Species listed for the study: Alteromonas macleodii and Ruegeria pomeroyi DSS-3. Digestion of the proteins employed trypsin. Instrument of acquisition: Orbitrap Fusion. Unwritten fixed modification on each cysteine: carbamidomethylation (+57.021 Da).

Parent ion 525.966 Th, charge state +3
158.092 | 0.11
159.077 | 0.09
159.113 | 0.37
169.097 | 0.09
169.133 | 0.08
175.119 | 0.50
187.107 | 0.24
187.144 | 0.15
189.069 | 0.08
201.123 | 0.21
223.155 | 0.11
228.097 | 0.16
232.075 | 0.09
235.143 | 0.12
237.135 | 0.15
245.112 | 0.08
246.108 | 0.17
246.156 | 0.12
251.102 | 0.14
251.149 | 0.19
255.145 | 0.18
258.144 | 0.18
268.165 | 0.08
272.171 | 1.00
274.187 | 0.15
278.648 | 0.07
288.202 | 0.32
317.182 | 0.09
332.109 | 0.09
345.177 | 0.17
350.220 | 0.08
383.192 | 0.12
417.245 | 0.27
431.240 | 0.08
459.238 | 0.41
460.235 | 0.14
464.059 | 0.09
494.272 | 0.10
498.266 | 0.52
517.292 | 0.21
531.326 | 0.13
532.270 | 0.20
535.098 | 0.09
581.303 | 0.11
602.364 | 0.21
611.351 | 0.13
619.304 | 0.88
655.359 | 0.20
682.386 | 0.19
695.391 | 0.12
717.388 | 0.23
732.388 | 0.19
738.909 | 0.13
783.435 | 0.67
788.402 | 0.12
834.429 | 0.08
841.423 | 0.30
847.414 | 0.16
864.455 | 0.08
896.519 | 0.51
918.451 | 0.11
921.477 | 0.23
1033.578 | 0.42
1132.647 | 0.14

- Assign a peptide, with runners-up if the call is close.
  VSSAVVHLTALPEPR (firm, 99%)

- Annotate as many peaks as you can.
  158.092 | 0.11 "y1-NH3"
159.077 | 0.09 "SA internal"
159.113 | 0.37 "a2"
169.097 | 0.09 "b2-H2O"
169.133 | 0.08 "unassigned"
175.119 | 0.50 "y1"
187.107 | 0.24 "b2"
187.144 | 0.15 "unassigned"
189.069 | 0.08 "unassigned"
201.123 | 0.21 "unassigned"
223.155 | 0.11 "HL-CO internal"
228.097 | 0.16 "SSA-H2O internal"
232.075 | 0.09 "unassigned"
235.143 | 0.12 "unassigned"
237.135 | 0.15 "VH internal"
245.112 | 0.08 "unassigned"
246.108 | 0.17 "SSA internal"
246.156 | 0.12 "unassigned"
251.102 | 0.14 "unassigned"
251.149 | 0.19 "HL internal"
255.145 | 0.18 "y2-NH3"
258.144 | 0.18 "SAV internal"
268.165 | 0.08 "unassigned"
272.171 | 1.00 "y2"
274.187 | 0.15 "unassigned"
278.648 | 0.07 "unassigned"
288.202 | 0.32 "unassigned"
317.182 | 0.09 "a4"
332.109 | 0.09 "unassigned"
345.177 | 0.17 "b4"
350.220 | 0.08 "VHL internal"
383.192 | 0.12 "unassigned"
417.245 | 0.27 "unassigned"
431.240 | 0.08 "unassigned"
459.238 | 0.41 "unassigned"
460.235 | 0.14 "unassigned"
464.059 | 0.09 "unassigned"
494.272 | 0.10 "unassigned"
498.266 | 0.52 "y4"
517.292 | 0.21 "y9++"
531.326 | 0.13 "unassigned"
532.270 | 0.20 "unassigned"
535.098 | 0.09 "unassigned"
581.303 | 0.11 "unassigned"
602.364 | 0.21 "unassigned"
611.351 | 0.13 "y5"
619.304 | 0.88 "unassigned"
655.359 | 0.20 "unassigned"
682.386 | 0.19 "y6"
695.391 | 0.12 "y13++"
717.388 | 0.23 "unassigned"
732.388 | 0.19 "unassigned"
738.909 | 0.13 "y14++"
783.435 | 0.67 "y7"
788.402 | 0.12 "unassigned"
834.429 | 0.08 "unassigned"
841.423 | 0.30 "unassigned"
847.414 | 0.16 "unassigned"
864.455 | 0.08 "unassigned"
896.519 | 0.51 "y8"
918.451 | 0.11 "unassigned"
921.477 | 0.23 "unassigned"
1033.578 | 0.42 "y9"
1132.647 | 0.14 "y10"
Looks chimeric with: KVCAPVADISDELR (3+), giving y2 288.202, y3 417.245, b4 459.238, y4 532.270, y5 619.304, b6 655.359, y6 732.388, b8 841.423, y7 847.414, y8 918.451